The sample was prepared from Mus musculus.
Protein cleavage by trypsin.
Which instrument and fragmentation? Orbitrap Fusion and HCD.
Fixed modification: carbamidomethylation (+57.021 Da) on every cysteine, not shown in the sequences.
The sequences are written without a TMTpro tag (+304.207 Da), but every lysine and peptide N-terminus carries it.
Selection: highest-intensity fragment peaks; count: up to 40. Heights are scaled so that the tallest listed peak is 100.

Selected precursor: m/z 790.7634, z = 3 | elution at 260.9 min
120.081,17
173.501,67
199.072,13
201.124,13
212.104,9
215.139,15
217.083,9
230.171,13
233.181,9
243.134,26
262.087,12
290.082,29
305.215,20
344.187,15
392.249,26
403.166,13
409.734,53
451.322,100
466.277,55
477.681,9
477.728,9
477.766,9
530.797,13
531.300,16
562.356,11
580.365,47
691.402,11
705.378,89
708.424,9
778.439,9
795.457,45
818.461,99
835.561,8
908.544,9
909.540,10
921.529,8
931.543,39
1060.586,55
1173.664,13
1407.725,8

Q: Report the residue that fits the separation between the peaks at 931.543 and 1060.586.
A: The residue mass of glutamate (E) is 129.043, which matches the gap of 129.043.

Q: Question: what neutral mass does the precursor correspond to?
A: Neutral mass: 2369.268 Da; formula: (m/z − 1.00728) × 3.

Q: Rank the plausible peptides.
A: SPSELLEICELSQEK
Assignment confidence: almost certain

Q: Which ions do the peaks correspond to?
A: 451.322 y1+ +K, 580.365 y2+ +E, 708.424 y3+ +Q, 795.457 y4+ +S, 908.544 y5+ +L, 392.249 b1+ +S, 705.378 b4+ +PSE, 818.461 b5+ +L, 931.543 b6+ +L, 1060.586 b7+ +E, 1173.664 b8+ +I, 562.356 y2-H2O+, 691.402 y3-NH3+, 199.072 int(SE-H2O), 201.124 int(LS), 215.139 int(EL-CO), 217.083 int(SE), 243.134 int(EL), 262.087 int(CE-CO), 290.082 int(CE), 403.166 int(EIC), 305.215 cleaved tag, 909.540 y5+ isotope

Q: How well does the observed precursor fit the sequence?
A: The calculated m/z equals 790.7621; accordingly, the error equals +1.6 ppm.

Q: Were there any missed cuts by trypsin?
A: It has none.